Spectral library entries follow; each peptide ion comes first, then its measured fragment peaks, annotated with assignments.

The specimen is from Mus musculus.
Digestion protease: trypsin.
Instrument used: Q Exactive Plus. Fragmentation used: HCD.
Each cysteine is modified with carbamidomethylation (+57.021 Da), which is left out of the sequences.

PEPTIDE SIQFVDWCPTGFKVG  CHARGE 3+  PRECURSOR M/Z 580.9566
[1265.598,73] y11,
[1166.540,214] y10,
[1051.514,196] y9,
[865.434,329] y8,
[802.354,82],
[762.366,89] y13-NH3++,
[761.866,64] y13-H2O++,
[705.404,999] y7,
[688.382,72] y7-NH3,
[608.352,85] y6,
[583.774,91] y10++,
[524.260,64],
[507.307,91] y5,
[506.260,69],
[473.207,69],
[472.218,122],
[433.220,105] y8++,
[362.170,73],
[353.205,70] y7++,
[329.181,88] b3,
[302.115,76] internal-DW,
[276.134,79] internal-QF,
[274.119,90] internal-DW-CO,
[262.139,170],
[258.124,66],
[248.139,120],
[231.113,120],
[219.149,117],
[201.123,186] b2,
[175.119,173],
[173.128,943] a2,
[159.091,569] Imm-W,
[147.113,92],
[143.118,115],
[136.075,77],
[133.042,97],
[130.065,156],
[129.102,124],
[128.107,72],
[120.081,270] Imm-F
Conf.: very likely